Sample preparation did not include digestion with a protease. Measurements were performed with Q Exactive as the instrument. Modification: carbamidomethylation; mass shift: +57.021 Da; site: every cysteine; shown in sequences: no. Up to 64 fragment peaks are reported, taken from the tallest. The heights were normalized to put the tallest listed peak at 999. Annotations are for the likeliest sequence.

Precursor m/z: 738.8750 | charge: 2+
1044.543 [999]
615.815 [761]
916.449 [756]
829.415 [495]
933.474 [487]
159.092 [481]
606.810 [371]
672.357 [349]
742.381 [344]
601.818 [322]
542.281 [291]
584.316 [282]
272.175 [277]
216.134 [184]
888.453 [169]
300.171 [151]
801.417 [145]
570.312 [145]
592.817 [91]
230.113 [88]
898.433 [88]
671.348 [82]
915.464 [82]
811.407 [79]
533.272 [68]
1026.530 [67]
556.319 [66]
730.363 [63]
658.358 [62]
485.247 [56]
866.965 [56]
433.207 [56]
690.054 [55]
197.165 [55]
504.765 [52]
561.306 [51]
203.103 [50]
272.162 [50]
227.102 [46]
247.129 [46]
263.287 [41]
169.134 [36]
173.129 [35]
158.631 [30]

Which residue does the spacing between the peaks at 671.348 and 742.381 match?
Peak-to-peak difference 71.033; matches alanine (A), residue mass 71.037.

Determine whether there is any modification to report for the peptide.
Yes. What should be reported: acetylation on the N-terminus.

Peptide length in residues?
Residue count: 14.

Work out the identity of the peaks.
159.092 immonium W, 216.134 int. SK, 247.129 y2, 272.175 int. WL-CO, 300.171 int. WL, 433.207 y3, 485.247 b5, 556.319 a6, 561.306 y4, 584.316 b6, 606.810 b12-H2O++, 615.815 b12++, 671.348 b7, 672.357 b13++, 730.363 parent-NH3++, 742.381 b8, 801.417 a9, 811.407 b9-H2O, 829.415 b9, 888.453 a10, 898.433 b10-H2O, 916.449 b10, 1026.530 b11-H2O, 1044.543 b11

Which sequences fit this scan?
(+42.01)-AGRSAVSASSKWLD (confidence 99%)

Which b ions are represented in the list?
b5, b6, b7, b8, b9, b10, b11, b12 and b13.